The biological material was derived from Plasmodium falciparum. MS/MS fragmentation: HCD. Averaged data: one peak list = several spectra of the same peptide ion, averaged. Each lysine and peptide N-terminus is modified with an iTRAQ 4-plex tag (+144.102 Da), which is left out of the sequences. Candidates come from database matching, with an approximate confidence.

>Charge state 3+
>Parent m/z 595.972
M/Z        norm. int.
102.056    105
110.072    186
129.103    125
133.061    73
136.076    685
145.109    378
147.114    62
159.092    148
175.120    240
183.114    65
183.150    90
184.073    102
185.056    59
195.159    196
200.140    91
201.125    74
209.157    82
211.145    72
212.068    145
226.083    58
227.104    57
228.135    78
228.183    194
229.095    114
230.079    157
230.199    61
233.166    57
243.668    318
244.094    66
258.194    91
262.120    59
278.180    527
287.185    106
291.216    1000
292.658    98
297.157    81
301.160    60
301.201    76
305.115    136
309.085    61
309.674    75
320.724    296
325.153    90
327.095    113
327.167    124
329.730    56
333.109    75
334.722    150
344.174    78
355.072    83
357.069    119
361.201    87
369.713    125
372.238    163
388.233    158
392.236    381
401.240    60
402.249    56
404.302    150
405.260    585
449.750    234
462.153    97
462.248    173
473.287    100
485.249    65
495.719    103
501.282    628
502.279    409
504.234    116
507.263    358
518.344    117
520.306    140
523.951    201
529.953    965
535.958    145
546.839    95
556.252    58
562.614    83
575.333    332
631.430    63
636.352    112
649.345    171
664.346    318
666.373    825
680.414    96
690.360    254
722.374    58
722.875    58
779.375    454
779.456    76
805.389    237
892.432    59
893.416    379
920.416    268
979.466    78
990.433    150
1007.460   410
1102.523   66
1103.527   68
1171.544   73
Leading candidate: INEYDNNLFNNK (0.99)
Mods: only the fixed ones
Calculated monoisotopic mass: 1784.8937 Da
Matched intensity: 41%
From protein: Protein PFF0380w (PFF0380w, C6KSS5)
Protein positions: 535-546
Stretches of unproven order: F9-N10
Annotated peaks: 291.216 y1, 666.373 y4, 136.076 Imm-Y, 501.282 b3, 405.260 y2, 779.375 b5, 1007.460 b7, 502.279 y3-NH3, 893.416 b6, 145.109 cleaved tag, 664.346 b4, 649.345 y4-NH3, 372.238 b2, 388.233 y2-NH3, 990.433 b7-NH3, 636.352 a4, 102.056 Imm-E, 473.287 a3, 258.194 b1, 979.466 a7, 779.456 y5, 1103.527 b8-NH3, 230.199 a1